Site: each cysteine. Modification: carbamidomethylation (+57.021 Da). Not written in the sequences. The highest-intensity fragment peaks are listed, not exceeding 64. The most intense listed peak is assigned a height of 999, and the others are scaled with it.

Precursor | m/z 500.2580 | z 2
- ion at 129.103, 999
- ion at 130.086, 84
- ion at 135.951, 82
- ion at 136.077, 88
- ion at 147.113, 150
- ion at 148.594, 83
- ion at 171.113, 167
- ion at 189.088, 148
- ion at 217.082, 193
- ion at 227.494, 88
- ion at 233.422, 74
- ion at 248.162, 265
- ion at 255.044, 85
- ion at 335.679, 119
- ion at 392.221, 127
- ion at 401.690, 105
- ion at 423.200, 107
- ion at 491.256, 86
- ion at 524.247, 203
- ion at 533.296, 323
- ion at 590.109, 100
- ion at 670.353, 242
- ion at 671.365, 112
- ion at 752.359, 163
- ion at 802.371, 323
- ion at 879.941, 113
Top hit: DTLHGVETK (prob. 99%)
PTMs: none; Formula: C42H70N12O16; Precursor error: -1.8 ppm; Bond coverage: 6 of 8; Source protein: Cleavage and polyadenylation specificity factor subunit 6 (LOC113500207, A0A7E5W943); Protein's organism: Trichoplusia ni; Observed mass: 998.501 Da
Peak labels: 129.103 y1-H2O | 130.086 y1-NH3 | 147.113 y1 | 189.088 a2 | 217.082 b2 | 248.162 y2 | 335.679 y6²⁺ | 392.221 y7²⁺ | 423.200 internal-HGVE | 491.256 p-H2O²⁺ | 524.247 b5 | 533.296 y5 | 670.353 y6 | 752.359 b7

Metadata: The specimen is from Trichoplusia ni. Sample details: strain: High Five cells; material: purified recombinant human UBR4/KCMF1/CALM1 complex with copurified insect proteins; extract: HisTrap affinity and size-exclusion purification. The digestion used Asp-N. Measured on Orbitrap Exploris 480 (HCD).